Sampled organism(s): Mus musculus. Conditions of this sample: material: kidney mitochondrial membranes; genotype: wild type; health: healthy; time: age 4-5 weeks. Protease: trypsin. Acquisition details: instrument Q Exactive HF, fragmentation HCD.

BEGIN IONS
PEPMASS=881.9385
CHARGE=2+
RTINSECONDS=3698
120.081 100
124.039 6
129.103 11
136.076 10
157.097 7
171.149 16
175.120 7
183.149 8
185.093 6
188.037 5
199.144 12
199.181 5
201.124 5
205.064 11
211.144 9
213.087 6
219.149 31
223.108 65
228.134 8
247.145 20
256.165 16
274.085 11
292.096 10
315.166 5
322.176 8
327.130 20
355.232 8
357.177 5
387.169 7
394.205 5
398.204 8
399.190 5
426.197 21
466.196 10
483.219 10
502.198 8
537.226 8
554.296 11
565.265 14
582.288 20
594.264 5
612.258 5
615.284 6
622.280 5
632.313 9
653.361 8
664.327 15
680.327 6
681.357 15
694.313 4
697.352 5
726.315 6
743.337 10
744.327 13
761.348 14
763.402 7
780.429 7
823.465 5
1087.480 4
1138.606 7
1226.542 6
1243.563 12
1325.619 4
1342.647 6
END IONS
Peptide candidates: {"GM[+15.9949]SLNLEPDNVGVVVFG": "99%"}
Monoisotopic mass: 1761.8607 Da
Explained intensity: 71%
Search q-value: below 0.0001
Source protein: ATP synthase F(1) complex subunit alpha, mitochondrial (Atp5f1a, Q03265)
Protein positions: 104-120
Taxon: Mus musculus
Termini: one end was not made by the enzyme
Stretches of unproven order: G1-M2, L4-L6, P8-N10, V11-G12, F16-G17
Explained peaks: 223.108 (y2); 322.176 (y3); 205.064 (b2); 292.096 (b3); 632.313 (b6); 761.348 (b7); 1087.480 (b10); 1243.563 (b12); 274.085 (b3-H2O); 387.169 (b4-H2O); 502.198 (b5-NH3); 615.284 (b6-NH3); 697.352 (b7-CH4SO); 743.337 (b7-H2O); 744.327 (b7-NH3); 1226.542 (b12-NH3); 129.103 (internal VG-CO); 157.097 (internal VG); 171.149 (internal VV-CO); 185.093 (internal PD-CO); 199.144 (internal VV); 201.124 (internal SL); 213.087 (internal PD); 219.149 (internal VF-CO); 228.134 (internal LN); 247.145 (internal VF); 256.165 (internal VGV); 315.166 (internal SLN); 327.130 (internal PDN); 355.232 (internal VGVV); 357.177 (internal NLE); 426.197 (internal PDNV); 483.219 (internal PDNVG); 582.288 (internal PDNVGV); 120.081 (F immonium)